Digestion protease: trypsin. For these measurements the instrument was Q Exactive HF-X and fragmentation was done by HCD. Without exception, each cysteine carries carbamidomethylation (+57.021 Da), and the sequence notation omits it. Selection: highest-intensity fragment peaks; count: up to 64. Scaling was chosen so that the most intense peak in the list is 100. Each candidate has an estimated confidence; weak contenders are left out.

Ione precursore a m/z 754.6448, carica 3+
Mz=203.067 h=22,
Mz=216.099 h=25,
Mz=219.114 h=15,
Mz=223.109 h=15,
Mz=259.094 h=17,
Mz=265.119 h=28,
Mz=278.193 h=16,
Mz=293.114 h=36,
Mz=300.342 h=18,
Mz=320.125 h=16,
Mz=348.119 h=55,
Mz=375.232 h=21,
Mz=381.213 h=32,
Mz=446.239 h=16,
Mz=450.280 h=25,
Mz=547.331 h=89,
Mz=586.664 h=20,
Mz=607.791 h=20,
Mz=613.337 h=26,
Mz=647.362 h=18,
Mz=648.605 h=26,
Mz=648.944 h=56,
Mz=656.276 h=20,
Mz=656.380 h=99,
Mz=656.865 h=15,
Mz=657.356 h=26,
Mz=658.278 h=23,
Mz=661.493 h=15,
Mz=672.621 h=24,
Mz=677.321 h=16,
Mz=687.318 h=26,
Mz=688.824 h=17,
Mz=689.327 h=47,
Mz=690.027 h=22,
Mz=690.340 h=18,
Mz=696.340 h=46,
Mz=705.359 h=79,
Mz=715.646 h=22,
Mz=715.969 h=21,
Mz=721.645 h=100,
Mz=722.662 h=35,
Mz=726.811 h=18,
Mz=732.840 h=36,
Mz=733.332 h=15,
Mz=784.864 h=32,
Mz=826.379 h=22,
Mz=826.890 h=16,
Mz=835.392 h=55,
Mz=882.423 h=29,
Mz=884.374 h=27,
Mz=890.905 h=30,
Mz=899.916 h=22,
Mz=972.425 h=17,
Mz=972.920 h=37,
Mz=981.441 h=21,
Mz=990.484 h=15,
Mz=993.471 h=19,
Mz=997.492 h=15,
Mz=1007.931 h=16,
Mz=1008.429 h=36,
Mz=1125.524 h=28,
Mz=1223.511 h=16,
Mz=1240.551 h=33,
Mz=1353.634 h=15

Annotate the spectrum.
m/z 375.232: y3 +SHK[+4.0251]
m/z 613.337: y5 +TH
m/z 1223.511: y10
m/z 884.374: y15++
m/z 203.067: b2 +DS
m/z 1125.524: y10-H3PO4
m/z 1240.551: y11-H3PO4
m/z 1353.634: y12-H3PO4
m/z 677.321: y12-H3PO4++
m/z 784.864: y14-H3PO4++
m/z 835.392: y15-H3PO4++
m/z 899.916: y16-H3PO4++
m/z 981.441: y17-H3PO4++
m/z 348.119: b3-H2O

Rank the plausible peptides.
- DSYETSQLDDQS[+79.9663]AETHSHK[+4.0251]	probable
- DSYETSQLDDQSAET[+79.9663]HSHK[+4.0251]	outside chance

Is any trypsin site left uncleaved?
None.

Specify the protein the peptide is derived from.
Osteopontin (SPP1, P10451), residues 223 to 241.